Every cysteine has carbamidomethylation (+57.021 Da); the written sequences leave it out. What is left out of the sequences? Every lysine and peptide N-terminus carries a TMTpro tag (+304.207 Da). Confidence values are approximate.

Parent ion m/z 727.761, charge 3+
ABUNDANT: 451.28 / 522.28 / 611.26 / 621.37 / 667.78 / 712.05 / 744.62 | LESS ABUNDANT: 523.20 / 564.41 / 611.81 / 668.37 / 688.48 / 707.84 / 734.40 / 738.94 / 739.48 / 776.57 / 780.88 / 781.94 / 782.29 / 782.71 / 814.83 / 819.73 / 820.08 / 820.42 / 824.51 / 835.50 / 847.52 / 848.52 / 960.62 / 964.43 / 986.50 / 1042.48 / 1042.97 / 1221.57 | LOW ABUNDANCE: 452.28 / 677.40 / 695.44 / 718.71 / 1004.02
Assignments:
522.28,y4
621.37,y5
734.40,y6
847.52,y7
960.62,y8
688.48,b4
835.50,b5
964.43,b6
1221.57,b8
611.26,b8(2+)
667.78,b9(2+)
780.88,b11(2+)
1004.02,b15(2+)
523.20,y4 M+1
848.52,y7 M+1
Sequences that fit:
1. GVNLFEQEIILVPIHR 0.99
Calculated mass: 2180.2642 Da
Bonds covered: 9 of 15
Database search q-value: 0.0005
From protein: Sentrin-specific protease 2 (SENP2, Q9HC62)
Observed mass: 2180.261 Da
Order not fixed by the main ion series: G1-L4, Q7-E8, P13-H15

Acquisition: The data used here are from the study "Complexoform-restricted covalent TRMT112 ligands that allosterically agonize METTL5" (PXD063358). The sample under study is from Homo sapiens. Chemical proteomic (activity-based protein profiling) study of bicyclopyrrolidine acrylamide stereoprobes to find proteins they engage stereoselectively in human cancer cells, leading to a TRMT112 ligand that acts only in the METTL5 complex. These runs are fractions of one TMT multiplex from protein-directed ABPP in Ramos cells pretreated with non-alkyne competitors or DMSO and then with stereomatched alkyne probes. Conditions of this sample: strain: Ramos; material: cells; extract: streptavidin enrichment of probe-labelled proteins (protein-directed ABPP); method: TMT multiplex, MS3, Orbitrap; multiplexed conditions: DMSO or competitors FWG-1A, FWG-1B, FWG-2A, FWG-2B (50 µM, 3 h) followed by alkyne probes FWG-3A, FWG-3B, FWG-4A, FWG-4B (10 µM, 1 h); fraction: 09. Protease used: trypsin. Precursors were fragmented using CID. Fragment tolerance: 0.5 m/z.